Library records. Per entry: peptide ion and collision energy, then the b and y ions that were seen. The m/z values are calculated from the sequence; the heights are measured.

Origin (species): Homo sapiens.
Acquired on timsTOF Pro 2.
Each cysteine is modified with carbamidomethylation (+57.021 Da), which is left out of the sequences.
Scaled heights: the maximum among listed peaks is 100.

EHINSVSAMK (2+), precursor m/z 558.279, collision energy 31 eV
267.109 89 b2
380.193 82 b3
581.268 92 b5
622.323 58 y6
680.336 46 b6
736.366 52 y7
849.450 100 y8

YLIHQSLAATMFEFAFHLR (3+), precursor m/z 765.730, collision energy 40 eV
277.155 36 b2
286.669 20 y4 2+
288.203 17 y2
322.187 15 y5 2+
395.722 23 y6 2+
425.262 17 y3
460.243 14 y7 2+
463.758 21 b8 2+
499.277 37 b9 2+
527.298 27 b4
533.777 11 y8 2+
549.801 17 b10 2+
572.330 68 y4
599.297 9 y9 2+
615.321 19 b11 2+
643.367 97 y5
649.821 17 y10 2+
655.356 14 b5
685.340 14 y11 2+
688.855 48 b12 2+
720.858 6 y12 2+
742.388 25 b6
753.377 20 b13 2+
777.400 14 y13 2+
790.436 100 y6
826.911 16 b14 2+
855.472 35 b7
884.946 15 y15 2+
919.478 65 y7
926.509 29 b8
953.475 28 y16 2+
997.547 37 b9
1061.035 6 b18 2+
1066.547 60 y8
1066.559 12 y18 2+
1098.594 7 b10
1197.587 17 y9
1229.635 6 b11
1298.635 9 y10
1369.672 7 y11
1376.703 4 b12
1505.746 14 b13
1553.793 4 y13
1640.825 8 y14

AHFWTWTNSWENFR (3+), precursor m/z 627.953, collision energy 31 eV
356.172 67 b3
376.180 50 y5 2+
415.193 54 b6 2+
436.230 60 y3
542.251 46 b4
565.273 30 y4
566.254 83 b9 2+
643.299 4 b5
751.352 100 y5
780.836 43 b12 2+
829.378 24 b6
838.384 22 y6
930.426 32 b7
952.427 23 y7
1053.475 36 y8
1131.501 40 b9

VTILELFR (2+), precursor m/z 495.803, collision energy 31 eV
314.207 2 b3
322.187 1 y2
427.292 3 b4
435.271 3 y3
556.334 2 b5
564.314 50 y4
669.418 3 b6
677.398 100 y5
790.482 20 y6
891.530 44 y7